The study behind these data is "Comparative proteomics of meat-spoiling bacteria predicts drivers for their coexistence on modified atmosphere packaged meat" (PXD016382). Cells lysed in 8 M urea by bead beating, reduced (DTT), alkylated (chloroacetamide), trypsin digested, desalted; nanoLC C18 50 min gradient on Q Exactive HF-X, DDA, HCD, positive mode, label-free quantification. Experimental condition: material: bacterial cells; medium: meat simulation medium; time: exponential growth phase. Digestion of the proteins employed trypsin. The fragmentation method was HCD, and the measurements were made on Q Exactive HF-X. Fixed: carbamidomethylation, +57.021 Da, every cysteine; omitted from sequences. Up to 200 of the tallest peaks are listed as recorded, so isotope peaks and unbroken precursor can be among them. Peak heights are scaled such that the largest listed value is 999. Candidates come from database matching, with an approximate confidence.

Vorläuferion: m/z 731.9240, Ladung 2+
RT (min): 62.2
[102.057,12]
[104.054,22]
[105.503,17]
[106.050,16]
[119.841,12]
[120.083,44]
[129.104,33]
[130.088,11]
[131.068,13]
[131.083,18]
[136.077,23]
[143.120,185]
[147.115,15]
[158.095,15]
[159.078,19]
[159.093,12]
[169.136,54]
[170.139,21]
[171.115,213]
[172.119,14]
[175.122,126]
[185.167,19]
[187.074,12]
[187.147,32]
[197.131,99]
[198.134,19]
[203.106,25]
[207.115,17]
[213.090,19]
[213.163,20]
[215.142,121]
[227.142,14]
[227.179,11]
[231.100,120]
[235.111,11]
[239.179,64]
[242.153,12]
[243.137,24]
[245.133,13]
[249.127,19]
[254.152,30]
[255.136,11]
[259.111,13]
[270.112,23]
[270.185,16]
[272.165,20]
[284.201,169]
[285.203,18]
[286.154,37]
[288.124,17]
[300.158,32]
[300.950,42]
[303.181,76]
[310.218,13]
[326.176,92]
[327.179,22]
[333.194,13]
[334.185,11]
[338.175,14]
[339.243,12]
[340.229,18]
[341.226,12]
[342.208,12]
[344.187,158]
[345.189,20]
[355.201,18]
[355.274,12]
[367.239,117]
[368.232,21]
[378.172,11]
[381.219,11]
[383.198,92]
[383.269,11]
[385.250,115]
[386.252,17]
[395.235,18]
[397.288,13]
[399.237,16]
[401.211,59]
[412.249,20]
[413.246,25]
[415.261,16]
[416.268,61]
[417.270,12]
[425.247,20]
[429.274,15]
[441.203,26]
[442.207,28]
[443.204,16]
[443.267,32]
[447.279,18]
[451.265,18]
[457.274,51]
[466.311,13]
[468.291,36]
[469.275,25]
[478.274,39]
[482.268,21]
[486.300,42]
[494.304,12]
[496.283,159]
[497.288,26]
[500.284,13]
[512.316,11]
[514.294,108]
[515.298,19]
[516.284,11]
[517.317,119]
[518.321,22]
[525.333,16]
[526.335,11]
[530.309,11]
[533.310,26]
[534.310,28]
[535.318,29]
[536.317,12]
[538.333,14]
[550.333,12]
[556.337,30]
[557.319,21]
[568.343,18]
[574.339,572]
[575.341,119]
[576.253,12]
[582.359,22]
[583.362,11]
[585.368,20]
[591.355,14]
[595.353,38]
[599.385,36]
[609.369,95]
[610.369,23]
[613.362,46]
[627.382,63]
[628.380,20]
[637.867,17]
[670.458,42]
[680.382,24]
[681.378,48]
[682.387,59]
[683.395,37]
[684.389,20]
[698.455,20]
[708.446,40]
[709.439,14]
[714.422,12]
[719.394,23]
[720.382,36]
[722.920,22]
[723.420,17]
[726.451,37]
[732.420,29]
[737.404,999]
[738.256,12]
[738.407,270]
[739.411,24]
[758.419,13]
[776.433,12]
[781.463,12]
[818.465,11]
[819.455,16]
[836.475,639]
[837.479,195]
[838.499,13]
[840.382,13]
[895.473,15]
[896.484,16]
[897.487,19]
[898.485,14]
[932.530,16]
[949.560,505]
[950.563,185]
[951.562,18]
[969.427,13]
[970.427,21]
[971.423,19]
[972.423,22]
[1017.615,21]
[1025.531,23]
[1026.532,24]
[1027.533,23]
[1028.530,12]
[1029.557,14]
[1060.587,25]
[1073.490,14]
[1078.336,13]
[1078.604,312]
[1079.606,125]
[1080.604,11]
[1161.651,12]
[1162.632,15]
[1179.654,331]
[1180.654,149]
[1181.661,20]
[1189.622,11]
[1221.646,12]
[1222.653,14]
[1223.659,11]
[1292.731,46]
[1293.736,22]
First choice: GLLTELVYGTIQR
ID confidence: probable
PTMs: none | Elemental formula: C66H111N17O20 | Theoretical neutral mass: 1461.8191 Da | Mass error: +9.8 ppm | Intensity explained: 76% | Backbone bonds with an ion: 11 of 12 | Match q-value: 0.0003 | Observed mass: 1461.833 Da | Stretches of unproven order: G1-L2
Assignments: 175.122 y1 | 303.181 y2 | 416.268 y3 | 517.317 y4 | 574.339 y5 | 737.404 y6 | 836.475 y7 | 949.560 y8 | 1078.604 y9 | 1179.654 y10 | 1292.731 y11 | 171.115 b2 | 284.201 b3 | 385.250 b4 | 514.294 b5 | 627.382 b6 | 726.451 b7 | 158.095 y1-NH3 | 286.154 y2-NH3 | 399.237 y3-NH3 | 719.394 y6-H2O | 720.382 y6-NH3 | 818.465 y7-H2O | 819.455 y7-NH3 | 932.530 y8-NH3 | 1060.587 y9-H2O | 1161.651 y10-H2O | 1162.632 y10-NH3 | 637.867 y11-H2O^2+ | 367.239 b4-H2O | 496.283 b5-H2O | 609.369 b6-H2O | 708.446 b7-H2O | 143.120 a2 | 486.300 a5 | 599.385 a6 | 698.455 a7 | 722.920 parent-H2O^2+ | 131.083 GT-CO internal | 159.078 GT internal | 185.167 LV-CO internal | 187.147 LT-CO internal | 197.131 LT-H2O internal | 203.106 TE-CO internal | 213.090 TE-H2O internal | 213.163 LV internal | 215.142 LT internal | 227.179 LL internal | 231.100 TE internal | 242.153 IQ internal | 243.137 EL internal | 254.152 GTI-H2O internal | 272.165 GTI internal | 326.176 LTE-H2O internal | 342.208 ELV internal | 344.187 LTE internal | 457.274 LLTE internal | 102.057 Imm-E | 136.077 Imm-Y | 172.119 b2 13C | 198.134 LT-H2O internal 13C | 285.203 b3 13C | 327.179 LTE-H2O internal 13C | 345.189 LTE internal 13C | 386.252 b4 13C | 417.270 y3 13C | 497.288 b5-H2O 13C | 515.298 b5 13C | 518.321 y4 13C | 575.341 y5 13C | 610.369 b6-H2O 13C | 628.380 b6 13C | 723.420 parent-H2O^2+ 13C | 738.407 y6 13C | 739.411 y6 13C2 | 837.479 y7 13C | 950.563 y8 13C | 951.562 y8 13C2 | 1079.606 y9 13C | 1080.604 y9 13C2 | 1180.654 y10 13C | 1181.661 y10 13C2 | 1293.736 y11 13C